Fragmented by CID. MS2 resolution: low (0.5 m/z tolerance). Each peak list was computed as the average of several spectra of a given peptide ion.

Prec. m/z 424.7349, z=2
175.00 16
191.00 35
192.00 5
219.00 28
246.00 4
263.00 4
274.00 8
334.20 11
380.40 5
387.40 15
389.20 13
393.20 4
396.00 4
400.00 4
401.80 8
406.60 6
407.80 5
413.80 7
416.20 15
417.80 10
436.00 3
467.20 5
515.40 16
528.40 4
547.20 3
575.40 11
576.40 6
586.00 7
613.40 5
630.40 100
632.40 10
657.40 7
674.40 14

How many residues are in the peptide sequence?
Length: 7 residues.

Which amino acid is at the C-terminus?
The residue is arginine (R).

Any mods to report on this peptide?
No, none.

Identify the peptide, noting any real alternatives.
{"AFDQIVR": "99%"}

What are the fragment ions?
175.00 → y1
191.00 → a2
219.00 → b2
274.00 → y2
334.20 → b3
387.40 → y3
389.20 → y6++
515.40 → y4
575.40 → b5
613.40 → y5-NH3
630.40 → y5
657.40 → b6-NH3
674.40 → b6

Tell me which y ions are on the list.
y1, y2, y3, y4, y5 and y6.

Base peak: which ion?
For m/z 630.40, the assignment is y5: the last 5 residues (DQIVR), charge 1+.

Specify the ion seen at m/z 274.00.
m/z 274.00 is due to y2, that is, the last 2 residues (VR), charge 1+.